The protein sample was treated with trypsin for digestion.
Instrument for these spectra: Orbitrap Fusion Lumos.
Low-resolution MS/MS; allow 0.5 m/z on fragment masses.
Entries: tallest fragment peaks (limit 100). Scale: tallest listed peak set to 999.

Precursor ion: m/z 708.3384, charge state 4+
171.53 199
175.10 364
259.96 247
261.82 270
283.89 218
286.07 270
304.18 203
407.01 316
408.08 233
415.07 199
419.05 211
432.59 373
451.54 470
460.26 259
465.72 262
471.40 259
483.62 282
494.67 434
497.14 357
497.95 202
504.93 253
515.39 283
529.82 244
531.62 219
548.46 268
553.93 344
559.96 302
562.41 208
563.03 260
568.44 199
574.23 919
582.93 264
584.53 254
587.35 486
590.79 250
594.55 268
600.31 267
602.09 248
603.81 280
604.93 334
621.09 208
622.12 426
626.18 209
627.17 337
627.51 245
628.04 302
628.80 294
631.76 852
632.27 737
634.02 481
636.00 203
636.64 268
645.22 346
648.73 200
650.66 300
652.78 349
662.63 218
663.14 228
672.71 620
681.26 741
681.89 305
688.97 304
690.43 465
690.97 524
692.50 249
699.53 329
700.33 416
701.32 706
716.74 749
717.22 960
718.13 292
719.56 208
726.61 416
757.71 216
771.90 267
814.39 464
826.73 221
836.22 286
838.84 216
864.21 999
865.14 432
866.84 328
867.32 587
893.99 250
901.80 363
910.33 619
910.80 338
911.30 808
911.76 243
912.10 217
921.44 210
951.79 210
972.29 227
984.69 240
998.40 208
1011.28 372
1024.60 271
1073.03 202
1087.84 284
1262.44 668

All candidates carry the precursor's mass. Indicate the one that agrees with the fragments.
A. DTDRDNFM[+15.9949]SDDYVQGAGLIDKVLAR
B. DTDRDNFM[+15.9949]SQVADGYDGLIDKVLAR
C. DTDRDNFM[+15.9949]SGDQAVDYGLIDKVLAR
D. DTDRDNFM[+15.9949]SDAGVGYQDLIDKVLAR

The answer is C.

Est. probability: 99%
Ions assigned:
864.21  b7
717.22  b6
631.76  y11²⁺
716.74  y13²⁺
681.26  y12²⁺
701.32  y6
910.33  y17²⁺
867.32  y16²⁺
814.39  y7
865.14  b7+i
432.59  b7²⁺
1011.28  b8
175.10  y1
718.13  b6+i
836.22  a7
838.84  y15²⁺